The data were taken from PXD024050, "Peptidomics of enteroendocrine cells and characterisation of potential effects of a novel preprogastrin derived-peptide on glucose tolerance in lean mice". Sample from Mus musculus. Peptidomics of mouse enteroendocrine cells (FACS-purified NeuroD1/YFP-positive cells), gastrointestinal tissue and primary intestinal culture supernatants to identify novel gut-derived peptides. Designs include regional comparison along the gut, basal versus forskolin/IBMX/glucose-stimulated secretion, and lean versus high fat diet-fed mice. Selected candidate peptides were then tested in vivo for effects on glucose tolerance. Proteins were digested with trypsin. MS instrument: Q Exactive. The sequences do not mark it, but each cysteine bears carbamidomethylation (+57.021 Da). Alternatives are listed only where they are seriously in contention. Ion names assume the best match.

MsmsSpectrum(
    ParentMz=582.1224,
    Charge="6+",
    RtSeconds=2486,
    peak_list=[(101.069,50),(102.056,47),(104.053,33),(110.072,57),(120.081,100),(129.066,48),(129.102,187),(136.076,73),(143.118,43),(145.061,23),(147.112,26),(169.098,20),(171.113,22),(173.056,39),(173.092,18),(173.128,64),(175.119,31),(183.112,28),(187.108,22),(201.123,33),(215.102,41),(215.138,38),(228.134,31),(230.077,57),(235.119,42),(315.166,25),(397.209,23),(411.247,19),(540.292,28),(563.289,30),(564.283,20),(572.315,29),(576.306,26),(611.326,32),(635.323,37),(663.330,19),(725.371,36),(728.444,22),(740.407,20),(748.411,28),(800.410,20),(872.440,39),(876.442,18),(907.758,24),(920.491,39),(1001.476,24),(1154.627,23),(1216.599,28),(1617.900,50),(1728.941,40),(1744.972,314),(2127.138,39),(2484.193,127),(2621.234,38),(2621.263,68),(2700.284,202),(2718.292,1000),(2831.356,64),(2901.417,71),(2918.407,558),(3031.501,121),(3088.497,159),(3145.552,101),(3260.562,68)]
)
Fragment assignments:
a2	101.069
imm. E	102.056
imm. H	110.072
imm. F	120.081
b2	129.066
imm. Y	136.076
internal AV-CO	143.118
internal DG-CO	145.061
internal AV	171.113
internal DG	173.056
internal LS-CO	173.128
y1	175.119
internal LS-H2O	183.112
internal VD-CO	187.108
internal LS	201.123
internal VD	215.102
b3	228.134
internal DGG	230.077
internal PH	235.119
internal GGLS	315.166
y3	411.247
y4	540.292
y5	611.326
y6	725.371
y7	872.440
y8	1001.476
y10	1216.599
y21	2484.193
y22	2621.263
y23-H2O	2700.284
y23	2718.292
y24	2831.356
y25-NH3	2901.417
y25	2918.407
y26	3031.501
y27	3088.497
y28	3145.552
y29	3260.562
Match: GAVDGGLSIPHSTKRFPGYDSESKEFNAEVHR 99%
Theoretical neutral mass: 3486.6916 Da; Precursor mass error: -0.3 ppm; Cleavages seen: 18 of 31; Protein: Large ribosomal subunit protein uL18 (Rpl5, P47962); Position in protein: 165-196; Taxon: Mus musculus; Residues the ladder does not order: G1-A2, S12-E22, S23-K24, V30-H31